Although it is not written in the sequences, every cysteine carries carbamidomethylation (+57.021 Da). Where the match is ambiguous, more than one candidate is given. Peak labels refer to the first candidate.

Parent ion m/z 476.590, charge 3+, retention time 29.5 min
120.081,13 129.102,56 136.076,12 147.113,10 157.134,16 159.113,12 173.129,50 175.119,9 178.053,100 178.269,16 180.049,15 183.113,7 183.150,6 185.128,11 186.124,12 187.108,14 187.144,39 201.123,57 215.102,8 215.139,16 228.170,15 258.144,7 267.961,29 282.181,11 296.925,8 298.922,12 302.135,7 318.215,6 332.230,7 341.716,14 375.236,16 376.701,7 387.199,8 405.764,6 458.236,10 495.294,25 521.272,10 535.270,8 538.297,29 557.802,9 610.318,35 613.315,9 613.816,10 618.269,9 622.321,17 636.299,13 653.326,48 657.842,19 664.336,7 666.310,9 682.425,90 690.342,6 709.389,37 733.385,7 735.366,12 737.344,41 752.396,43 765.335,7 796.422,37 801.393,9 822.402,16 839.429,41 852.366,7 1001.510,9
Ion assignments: 129.102 y1-H2O | 147.113 y1 | 157.134 a2 | 185.128 b2 | 258.144 y2-H2O | 557.802 y9 2+ | 613.315 y10-H2O 2+ | 613.816 y10-NH3 2+ | 622.321 y10 2+ | 657.842 y11 2+ | 664.336 y5 | 801.393 y6 | 1001.510 y8
Sequence: LAELSLHMKEEK
Reliability: 0.90
Also possible: none close
PTMs: none
Elemental formula: C62H106N16O20S
Calculated mass: 1426.7490 Da
Explained intensity: 15%
Organism: Mus musculus
Stretches of unproven order: S5-L6, M8-E11

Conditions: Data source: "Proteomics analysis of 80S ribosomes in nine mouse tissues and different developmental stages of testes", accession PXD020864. The sample was taken from Mus musculus. The sample: material: brain; time: adult; extract: 80S ribosome (monosome) proteins. Proteolysis was carried out with trypsin. The measurements used Orbitrap Fusion Lumos as the mass spectrometer and HCD for fragmentation.